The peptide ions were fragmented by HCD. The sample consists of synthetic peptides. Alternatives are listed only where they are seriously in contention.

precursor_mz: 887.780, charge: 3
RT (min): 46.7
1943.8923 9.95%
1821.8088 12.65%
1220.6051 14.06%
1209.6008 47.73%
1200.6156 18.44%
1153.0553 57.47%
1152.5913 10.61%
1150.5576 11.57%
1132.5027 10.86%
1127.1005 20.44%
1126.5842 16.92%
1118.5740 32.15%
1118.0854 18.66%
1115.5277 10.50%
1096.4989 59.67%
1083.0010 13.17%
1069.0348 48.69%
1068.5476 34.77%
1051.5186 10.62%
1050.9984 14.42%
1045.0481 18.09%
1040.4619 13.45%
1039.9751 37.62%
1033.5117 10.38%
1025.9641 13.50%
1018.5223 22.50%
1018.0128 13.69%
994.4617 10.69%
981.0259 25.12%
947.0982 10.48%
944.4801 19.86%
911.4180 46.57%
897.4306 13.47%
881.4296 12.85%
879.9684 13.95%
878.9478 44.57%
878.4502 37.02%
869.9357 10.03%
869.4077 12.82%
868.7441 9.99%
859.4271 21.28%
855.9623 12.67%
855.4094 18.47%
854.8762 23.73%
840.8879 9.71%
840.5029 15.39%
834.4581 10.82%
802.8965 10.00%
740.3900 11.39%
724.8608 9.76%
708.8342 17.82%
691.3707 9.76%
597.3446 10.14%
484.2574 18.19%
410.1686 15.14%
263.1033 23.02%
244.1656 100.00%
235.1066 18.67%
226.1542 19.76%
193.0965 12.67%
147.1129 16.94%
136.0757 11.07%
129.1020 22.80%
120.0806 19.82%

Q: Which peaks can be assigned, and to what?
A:
147.11  y1
244.17  y2
840.50  y7
834.46  y13++
981.03  y16++
1045.05  y17++
1126.58  y18++
263.10  b2
410.17  b3
1150.56  b9
708.83  b11++
854.88  b13++
1821.81  b14
911.42  b14++
1039.98  b16++
1096.50  b17++
1153.06  b18++
1209.60  b19++
129.10  y1-H2O
226.15  y2-H2O
1118.09  y18-NH3++
235.11  a2
484.26  int LPC(+57.02)L
597.34  int PC(+57.02)LLL
120.08  Imm-F
136.08  Imm-Y

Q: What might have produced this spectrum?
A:
#1 DFFYQGVHRHEEYLPC(+57.02)LLLPK 99%

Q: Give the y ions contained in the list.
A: y1, y2, y7, y13, y16, y17 and y18.